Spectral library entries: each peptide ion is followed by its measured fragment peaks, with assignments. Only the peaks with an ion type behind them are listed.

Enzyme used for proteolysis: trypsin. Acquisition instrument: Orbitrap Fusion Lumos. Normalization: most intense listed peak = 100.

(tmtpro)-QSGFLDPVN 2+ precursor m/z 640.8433
120.08 16 immonium F
169.13 28 PV-CO internal
197.13 20 PV internal
229.12 4 LD internal
232.13 5 y2
305.21 7 cleaved tag
312.16 14 y3-NH3
329.18 27 y3
405.28 4 a1
433.27 22 b1
444.21 4 y4
520.31 8 b2
577.32 33 b3
696.40 19 a4
724.39 70 b4
837.48 16 b5
934.50 7 b6-H2O
952.50 100 b6
Posterior probability: 0.99

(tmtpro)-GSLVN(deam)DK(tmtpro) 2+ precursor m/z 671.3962
305.21 17 cleaved tag
362.24 10 b1
421.27 4 a2
431.26 3 b2-H2O
449.27 20 b2
451.32 53 y1
534.36 13 a3
544.34 4 b3-H2O
548.33 3 y2-H2O
562.35 48 b3
566.35 88 y2
633.43 8 a4
661.42 67 b4
681.37 100 y3
776.45 62 b5
780.44 24 y4
891.47 37 b6
893.53 9 y5
980.56 8 y6
Posterior probability: 0.99

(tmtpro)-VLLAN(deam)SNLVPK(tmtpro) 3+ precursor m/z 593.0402
274.69 18 y2^2
305.21 14 cleaved tag
404.28 12 b1
451.32 100 y1
517.37 24 b2
548.37 90 y2
630.45 39 b3
701.49 29 b4
816.52 8 b5
885.54 8 b6-H2O
903.54 8 b6
999.58 4 b7-H2O
1017.59 21 b7
Posterior probability: 0.99

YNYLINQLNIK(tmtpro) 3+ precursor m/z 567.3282
136.08 27 immonium Y
228.13 9 IN internal
243.11 13 NQ internal
261.09 7 b2-NH3
277.15 5 YL internal
278.11 44 b2
305.21 11 cleaved tag
356.19 9 INQ internal
391.20 12 NYL internal
441.18 40 b3
451.32 100 y1
504.28 4 NYLI internal
526.27 5 a4
554.26 18 b4
564.40 33 y2
667.34 4 b5
678.45 38 y3
774.50 4 y4-NH3
791.53 7 y4
892.42 4 b7-NH3
909.44 3 b7
Posterior probability: 0.99